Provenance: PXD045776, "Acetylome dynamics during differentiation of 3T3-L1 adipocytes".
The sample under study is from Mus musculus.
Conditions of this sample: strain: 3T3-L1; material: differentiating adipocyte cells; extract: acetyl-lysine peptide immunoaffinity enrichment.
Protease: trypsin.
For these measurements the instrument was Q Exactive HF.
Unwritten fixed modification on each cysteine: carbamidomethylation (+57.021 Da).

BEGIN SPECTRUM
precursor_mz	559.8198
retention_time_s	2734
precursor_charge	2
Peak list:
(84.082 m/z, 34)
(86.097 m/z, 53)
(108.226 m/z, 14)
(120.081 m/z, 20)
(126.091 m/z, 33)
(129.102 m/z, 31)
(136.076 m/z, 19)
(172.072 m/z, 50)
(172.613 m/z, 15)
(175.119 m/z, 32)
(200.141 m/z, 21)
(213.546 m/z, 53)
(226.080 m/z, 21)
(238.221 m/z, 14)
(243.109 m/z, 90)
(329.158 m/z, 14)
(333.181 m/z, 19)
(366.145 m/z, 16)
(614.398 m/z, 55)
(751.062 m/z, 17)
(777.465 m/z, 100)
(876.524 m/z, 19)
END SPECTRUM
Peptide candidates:
- NGAVYGVK[Acetyl]IR (confidence 99%)
Molecular formula: C50H83N15O14; Cleavages seen: 5 of 9; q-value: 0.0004; Source protein: Peroxisomal membrane protein 4 (Pxmp4, Q9JJW0); Species: Mus musculus
What each peak is: y1+ +R = 175.12, y5+ = 614.40, y6+ +Y = 777.47, y7+ +V = 876.52, b2+ +NG = 172.07, b3+ +A = 243.11, b3-NH3+ = 226.08, immonium L/I = 86.10, immonium K(ac)-NH3 = 126.09, immonium Y = 136.08